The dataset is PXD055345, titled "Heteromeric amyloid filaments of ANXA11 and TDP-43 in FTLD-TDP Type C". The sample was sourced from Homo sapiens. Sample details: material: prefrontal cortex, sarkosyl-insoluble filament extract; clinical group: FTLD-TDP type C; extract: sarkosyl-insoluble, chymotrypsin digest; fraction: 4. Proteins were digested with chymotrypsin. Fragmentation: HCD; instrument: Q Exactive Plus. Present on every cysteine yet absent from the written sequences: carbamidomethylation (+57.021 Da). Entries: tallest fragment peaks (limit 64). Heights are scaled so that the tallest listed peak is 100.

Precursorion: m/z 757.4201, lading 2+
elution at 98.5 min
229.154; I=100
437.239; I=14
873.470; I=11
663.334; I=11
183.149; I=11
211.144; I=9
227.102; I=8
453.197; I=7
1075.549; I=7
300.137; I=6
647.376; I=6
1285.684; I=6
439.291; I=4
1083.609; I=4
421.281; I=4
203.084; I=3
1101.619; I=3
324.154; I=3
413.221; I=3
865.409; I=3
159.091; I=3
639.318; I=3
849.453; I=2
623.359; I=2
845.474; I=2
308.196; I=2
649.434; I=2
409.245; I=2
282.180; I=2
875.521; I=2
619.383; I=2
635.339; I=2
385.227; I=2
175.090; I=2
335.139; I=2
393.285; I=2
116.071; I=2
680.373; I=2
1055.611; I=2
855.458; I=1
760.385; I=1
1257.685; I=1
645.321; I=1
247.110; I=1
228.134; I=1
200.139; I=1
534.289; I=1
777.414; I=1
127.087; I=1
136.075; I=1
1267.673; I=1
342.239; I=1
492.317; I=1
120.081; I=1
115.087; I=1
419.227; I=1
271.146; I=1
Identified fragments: a2 (175.090); b2 (203.084); y2-H2O (211.144); internal-PE (227.102); y2 (229.154); b3 (300.137); internal-PLP (308.196); internal-PEP (324.154); y3 (342.239); a4 (385.227); b4 (413.221); y4-H2O (421.281); internal-PLPE (437.239); y4 (439.291); internal-PEPE (453.197); internal-PLPEP (534.289); b6 (639.318); internal-PEPLPL (647.376); y6 (649.434); internal-PLPEPE (663.334); b8 (865.409); y8 (875.521); b10 (1075.549); y10-H2O (1083.609); y10 (1101.619); a12 (1257.685); b12-H2O (1267.673); b12 (1285.684)
Putative IDs:
#1 AMPLPEPEPLPLPL (very high)
Mods: none
Chemical formula: C72H116N14O19S
Mass error: -0.4 ppm
Explained intensity: 77%
Bond coverage: 8 of 13
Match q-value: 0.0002
Taxon: Homo sapiens
Neutral mass: 1512.826 Da